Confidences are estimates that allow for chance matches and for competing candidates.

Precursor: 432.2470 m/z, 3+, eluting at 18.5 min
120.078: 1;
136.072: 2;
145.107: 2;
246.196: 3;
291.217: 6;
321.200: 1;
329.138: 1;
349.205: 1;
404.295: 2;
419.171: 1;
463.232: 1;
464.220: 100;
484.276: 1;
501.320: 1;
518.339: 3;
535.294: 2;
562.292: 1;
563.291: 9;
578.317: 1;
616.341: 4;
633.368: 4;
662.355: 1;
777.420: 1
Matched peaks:
* 291.217 = y1
* 404.295 = y2
* 518.339 = y3
* 633.368 = y4
* 349.205 = b2
* 464.220 = b3
* 563.291 = b4
* 662.355 = b5
* 501.320 = y3-NH3
* 616.341 = y4-NH3
* 321.200 = a2
* 535.294 = a4
* 120.078 = F immonium
* 145.107 = whole tag
Leading candidate: [iTRAQ4plex]-GFDVVDNIK[iTRAQ4plex] (confidence 99%)
Modified residues: an iTRAQ 4-plex tag on the N-terminus and an iTRAQ 4-plex tag on K9 | Molecular formula: C53[13C]6H95N13[15N]2O17 | Calculated mass: 1293.7172 Da | Error: +1.5 ppm | Backbone bonds with an ion: 7 of 8 | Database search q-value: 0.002 | From protein: Peroxidase (COLO4_29336, A0A1R3HF19) | Location: 101-109 | Neutral mass: 1293.719 Da | Stretches of unproven order: G1-F2

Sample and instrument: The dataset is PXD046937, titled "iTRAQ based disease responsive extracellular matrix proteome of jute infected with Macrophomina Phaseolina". The biological source of the sample is Corchorus olitorius. Sample conditions: run type: fraction series; material: seedling extracellular matrix; extract: CaCl2-extracted cell wall proteins; itraq mix: uninfected control (114), Macrophomina phaseolina infected 24 h (115), 48 h (116), 96 h (117); fraction: SCX fraction 1. Digestion was done with trypsin. Spectra from TripleTOF 6600.